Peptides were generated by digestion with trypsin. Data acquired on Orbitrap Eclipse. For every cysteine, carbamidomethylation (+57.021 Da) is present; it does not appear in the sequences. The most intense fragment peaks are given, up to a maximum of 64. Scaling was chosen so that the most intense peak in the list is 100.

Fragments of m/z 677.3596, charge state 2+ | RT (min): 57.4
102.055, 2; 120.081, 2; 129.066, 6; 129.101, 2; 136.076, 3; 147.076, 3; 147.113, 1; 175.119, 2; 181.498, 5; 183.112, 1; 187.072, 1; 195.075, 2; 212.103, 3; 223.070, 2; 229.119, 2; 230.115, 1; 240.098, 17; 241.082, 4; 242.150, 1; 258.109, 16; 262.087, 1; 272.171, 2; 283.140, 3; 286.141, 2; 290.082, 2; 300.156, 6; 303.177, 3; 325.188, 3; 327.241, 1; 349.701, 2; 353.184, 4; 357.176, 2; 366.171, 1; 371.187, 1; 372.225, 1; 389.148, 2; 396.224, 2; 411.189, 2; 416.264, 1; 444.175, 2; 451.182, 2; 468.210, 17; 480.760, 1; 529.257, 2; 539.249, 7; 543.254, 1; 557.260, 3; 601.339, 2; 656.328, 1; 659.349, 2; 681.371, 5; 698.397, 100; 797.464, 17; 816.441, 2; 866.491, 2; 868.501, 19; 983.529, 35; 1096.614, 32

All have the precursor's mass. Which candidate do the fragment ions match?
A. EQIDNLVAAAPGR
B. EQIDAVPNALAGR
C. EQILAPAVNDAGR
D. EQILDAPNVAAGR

B, namely EQIDAVPNALAGR.

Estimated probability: 99%
Ions assigned:
- 102.06: a1
- 129.07: int. AG
- 175.12: y1
- 187.07: int. DA
- 212.10: int. PN
- 229.12: int. ID
- 230.12: a2
- 240.10: b2-H2O
- 241.08: b2-NH3
- 242.15: int. QI
- 258.11: b2
- 283.14: int. PNA
- 286.14: int. DAV
- 300.16: int. IDA
- 303.18: y3
- 349.70: y7++
- 353.18: b3-H2O
- 357.18: int. QID
- 396.22: int. PNAL
- 416.26: y4
- 468.21: b4-H2O
- 539.25: b5-H2O
- 557.26: b5
- 601.34: y6
- 656.33: b6
- 681.37: y7-NH3
- 698.40: y7
- 797.46: y8
- 868.50: y9
- 983.53: y10
- 1096.61: y11